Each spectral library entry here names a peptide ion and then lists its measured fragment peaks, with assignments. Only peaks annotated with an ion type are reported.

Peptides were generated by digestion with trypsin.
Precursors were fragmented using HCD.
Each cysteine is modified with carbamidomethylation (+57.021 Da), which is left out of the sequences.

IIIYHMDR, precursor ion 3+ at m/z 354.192
m/z 112.087 I 37 imm(R-NH3)
m/z 136.076 I 527 imm(Y)
m/z 175.119 I 426 y1
m/z 199.181 I 913 a2
m/z 227.176 I 178 b2
m/z 249.159 I 238 IY-CO internal
m/z 269.108 I 59 HM internal
m/z 273.136 I 76 YH-CO internal
m/z 277.154 I 32 IY internal
m/z 279.627 I 1000 y4++
m/z 290.146 I 77 y2
m/z 301.130 I 184 YH internal
m/z 340.257 I 28 b3
m/z 361.159 I 479 y5++
m/z 404.162 I 32 y3-NH3
m/z 414.215 I 60 IYH internal
m/z 417.701 I 159 y6++
m/z 421.187 I 558 y3
m/z 432.170 I 39 YHM internal
m/z 474.245 I 55 y7++
m/z 541.222 I 60 y4-NH3
m/z 547.197 I 30 YHMD internal
m/z 558.246 I 768 y4
m/z 721.310 I 899 y5
m/z 834.392 I 148 y6
Confidence: near certain